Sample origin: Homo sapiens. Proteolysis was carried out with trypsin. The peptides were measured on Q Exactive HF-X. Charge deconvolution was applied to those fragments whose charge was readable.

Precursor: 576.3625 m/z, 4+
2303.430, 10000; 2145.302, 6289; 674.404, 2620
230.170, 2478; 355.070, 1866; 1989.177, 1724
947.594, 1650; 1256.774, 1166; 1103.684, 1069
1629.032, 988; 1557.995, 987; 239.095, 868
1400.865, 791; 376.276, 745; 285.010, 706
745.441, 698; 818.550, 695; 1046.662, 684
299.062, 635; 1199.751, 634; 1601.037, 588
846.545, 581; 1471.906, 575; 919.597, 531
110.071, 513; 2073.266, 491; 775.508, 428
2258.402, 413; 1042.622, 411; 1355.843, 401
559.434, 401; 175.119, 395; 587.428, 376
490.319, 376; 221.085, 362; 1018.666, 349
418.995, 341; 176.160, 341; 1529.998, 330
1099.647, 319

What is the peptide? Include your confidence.
(tmt)-K(tmt)TSATVGPK(tmt)APSGGK(tmt), probability 0.99

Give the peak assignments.
y1 (376.276), y3 (490.319), y5 (674.404), y6 (745.441), y8 (1199.751), y9 (1256.774), y10 (1355.843), b1 (587.428), b3 (775.508), b4 (846.545), b5 (947.594), b6 (1046.662), b7 (1103.684), b9 (1557.995), b10 (1629.032), a1 (559.434), a4 (818.550), a5 (919.597), a6 (1018.666), a9 (1529.998), a10 (1601.037), cleaved tag (230.170)

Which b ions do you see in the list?
b1, b3, b4, b5, b6, b7, b9 and b10.

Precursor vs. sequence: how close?
Error in ppm: +0.8 (calculated m/z 576.3621).

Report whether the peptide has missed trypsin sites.
Missed cleavage count: 2; located after K1 and K9.